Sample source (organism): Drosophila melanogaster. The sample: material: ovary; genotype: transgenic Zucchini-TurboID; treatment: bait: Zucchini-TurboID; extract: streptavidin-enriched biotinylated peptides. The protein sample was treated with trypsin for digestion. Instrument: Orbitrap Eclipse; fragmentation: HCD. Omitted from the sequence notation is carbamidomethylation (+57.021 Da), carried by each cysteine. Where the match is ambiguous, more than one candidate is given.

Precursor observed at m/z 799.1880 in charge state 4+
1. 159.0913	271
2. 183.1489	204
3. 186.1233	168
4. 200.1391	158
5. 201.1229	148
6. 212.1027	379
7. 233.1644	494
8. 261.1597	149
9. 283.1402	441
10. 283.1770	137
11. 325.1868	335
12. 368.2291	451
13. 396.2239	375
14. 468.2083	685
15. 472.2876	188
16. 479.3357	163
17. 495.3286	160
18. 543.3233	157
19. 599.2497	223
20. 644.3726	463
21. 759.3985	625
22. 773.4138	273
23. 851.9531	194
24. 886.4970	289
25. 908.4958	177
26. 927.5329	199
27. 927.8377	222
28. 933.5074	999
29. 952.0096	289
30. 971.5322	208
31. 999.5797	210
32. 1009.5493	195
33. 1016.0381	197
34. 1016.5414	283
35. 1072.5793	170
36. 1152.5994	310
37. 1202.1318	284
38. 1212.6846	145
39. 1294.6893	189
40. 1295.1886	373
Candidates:
#1 APNLPLGKVCLQSLWRLFNNLDTASPLR (99%)
Mods: only the fixed ones | Theoretical neutral mass: 3192.7230 Da | Precursor error: -0.0 ppm | Explained intensity: 71% | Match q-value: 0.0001 | Protein: Eukaryotic translation initiation factor 3 subunit M (eIF3m, Q7JVI3) | Protein positions: 95-122 | Order taken from the database: A1-N3, P5-L6, G7-K8, W15-L21, S25-R28
Fragment annotation: 159.0913 immonium W | 186.1233 int. GK | 201.1229 int. SL | 212.1027 int. PN | 233.1644 int. LF-CO | 261.1597 int. LF | 283.1402 b3 | 325.1868 int. PNL | 368.2291 y3-NH3 | 396.2239 b4 | 472.2876 y4 | 495.3286 int. PLGKV | 543.3233 y5 | 644.3726 y6 | 759.3985 y7 | 851.9531 y14^2+ | 908.4958 y15^2+ | 933.5074 y24^3+ | 952.0096 y16^2+ | 1016.0381 y17^2+ | 1016.5414 y17^2+ iso1 | 1072.5793 y18^2+ | 1152.5994 y19^2+ | 1202.1318 y20^2+ | 1294.6893 y22^2+ | 1295.1886 y22^2+ iso1